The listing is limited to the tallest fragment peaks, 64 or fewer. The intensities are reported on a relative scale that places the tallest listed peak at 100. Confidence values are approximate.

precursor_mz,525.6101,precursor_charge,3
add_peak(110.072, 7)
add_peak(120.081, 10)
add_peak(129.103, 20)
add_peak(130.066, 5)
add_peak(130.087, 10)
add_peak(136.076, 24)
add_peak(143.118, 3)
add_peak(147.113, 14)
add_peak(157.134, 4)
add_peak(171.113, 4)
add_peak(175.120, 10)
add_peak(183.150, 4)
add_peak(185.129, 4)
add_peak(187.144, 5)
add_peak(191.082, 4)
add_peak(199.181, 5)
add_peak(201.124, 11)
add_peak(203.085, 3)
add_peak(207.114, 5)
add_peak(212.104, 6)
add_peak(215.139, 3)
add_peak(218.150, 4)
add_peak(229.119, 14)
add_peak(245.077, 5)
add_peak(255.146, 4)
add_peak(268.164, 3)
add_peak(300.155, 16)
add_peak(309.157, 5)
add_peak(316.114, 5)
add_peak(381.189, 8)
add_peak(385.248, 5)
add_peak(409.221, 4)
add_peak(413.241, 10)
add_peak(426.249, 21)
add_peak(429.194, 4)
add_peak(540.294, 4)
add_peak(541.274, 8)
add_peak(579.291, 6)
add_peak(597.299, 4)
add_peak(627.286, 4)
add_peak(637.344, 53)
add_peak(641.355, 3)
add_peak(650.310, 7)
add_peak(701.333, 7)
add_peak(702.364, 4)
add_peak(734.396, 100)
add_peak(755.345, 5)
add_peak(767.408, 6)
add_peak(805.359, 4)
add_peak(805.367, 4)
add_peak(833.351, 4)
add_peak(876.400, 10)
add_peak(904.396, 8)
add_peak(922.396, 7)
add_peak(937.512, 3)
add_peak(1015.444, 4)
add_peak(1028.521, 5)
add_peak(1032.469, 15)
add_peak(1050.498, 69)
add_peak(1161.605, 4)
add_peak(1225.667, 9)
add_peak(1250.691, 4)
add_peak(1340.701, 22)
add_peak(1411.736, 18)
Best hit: VEAIIDEAPPNPGPR
Est. probability: 99%
Modifications: none | Matched intensity: 41% | Bonds covered: 9 of 14 | From protein: Serine/threonine-protein phosphatase 2A activator (SMACR_03446, A0A8S8ZVF7) | Protein's organism: Sordaria macrospora | Precursor neutral mass: 1573.808 Da
Ion assignments: 175.120 -> y1, 426.249 -> y4, 540.294 -> y5, 637.344 -> y6, 734.396 -> y7, 229.119 -> b2, 300.155 -> b3, 413.241 -> b4, 641.355 -> b6, 255.146 -> y2-NH3, 409.221 -> y4-NH3, 1032.469 -> y10-NH3, 201.124 -> a2, 385.248 -> a4, 309.157 -> internal PPN, 316.114 -> internal DEA

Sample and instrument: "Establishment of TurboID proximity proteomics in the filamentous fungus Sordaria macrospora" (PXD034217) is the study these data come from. The biological material was derived from Sordaria macrospora. Digestion: trypsin. Acquisition instrument: Q Exactive HF. Multiply charged fragments may be listed at their singly charged m/z, since the data were charge-deconvoluted.